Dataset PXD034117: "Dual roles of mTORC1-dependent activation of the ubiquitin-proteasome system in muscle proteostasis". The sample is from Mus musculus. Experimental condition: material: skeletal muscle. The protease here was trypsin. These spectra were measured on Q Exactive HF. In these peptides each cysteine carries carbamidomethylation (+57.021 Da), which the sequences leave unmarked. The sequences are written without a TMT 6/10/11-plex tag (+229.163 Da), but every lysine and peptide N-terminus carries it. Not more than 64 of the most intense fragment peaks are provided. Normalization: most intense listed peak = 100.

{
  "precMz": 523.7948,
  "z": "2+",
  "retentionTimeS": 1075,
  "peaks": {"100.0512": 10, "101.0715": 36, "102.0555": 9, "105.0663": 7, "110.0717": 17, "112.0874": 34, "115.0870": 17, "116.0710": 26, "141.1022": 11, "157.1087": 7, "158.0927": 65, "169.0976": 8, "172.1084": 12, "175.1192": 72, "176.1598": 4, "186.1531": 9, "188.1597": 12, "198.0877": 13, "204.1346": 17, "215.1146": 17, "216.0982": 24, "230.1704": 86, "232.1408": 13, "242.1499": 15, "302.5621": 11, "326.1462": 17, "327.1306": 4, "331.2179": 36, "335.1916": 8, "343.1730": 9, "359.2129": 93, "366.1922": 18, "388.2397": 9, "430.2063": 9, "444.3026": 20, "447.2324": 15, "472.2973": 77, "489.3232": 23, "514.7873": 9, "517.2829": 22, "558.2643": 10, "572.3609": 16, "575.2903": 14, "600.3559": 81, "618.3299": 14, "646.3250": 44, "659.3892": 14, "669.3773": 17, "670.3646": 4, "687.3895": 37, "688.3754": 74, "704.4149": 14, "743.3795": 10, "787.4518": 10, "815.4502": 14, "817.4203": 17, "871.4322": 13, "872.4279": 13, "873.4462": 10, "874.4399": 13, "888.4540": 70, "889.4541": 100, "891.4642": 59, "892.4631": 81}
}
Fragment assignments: b1 359.2129; whole tag 230.1704; b3 600.3559; b2 472.2973; y6 688.3754; y1 175.1192; y1-NH3 158.0927; b4 687.3895; a1 331.2179; imm. Q 101.0715; imm. R-NH3 112.0874; QS internal 216.0982; a2 444.3026; b4-H2O 669.3773; y2-NH3 215.1146; a3 572.3609; LQ internal 242.1499; y4 447.2324; y5 575.2903; b5 815.4502; a4 659.3892; QS-H2O internal 198.0877; y2 232.1408; a5 787.4518; y5-NH3 558.2643; precursor-H2O^2 514.7873; y3-NH3 343.1730; imm. E 102.0555; y4-NH3 430.2063; y1-H2O 157.1087; b4-NH3 670.3646
Matches:
#1 ELQSQGR, firm, 99%
Modifications: only the fixed ones
Chemical formula: C40[13C]4H76N13[15N]O15
Backbone bonds with an ion: 6 of 6
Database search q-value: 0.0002
From protein: Xaa-Pro aminopeptidase 1 (Xpnpep1, Q6P1B1)
Observed mass: 1045.575 Da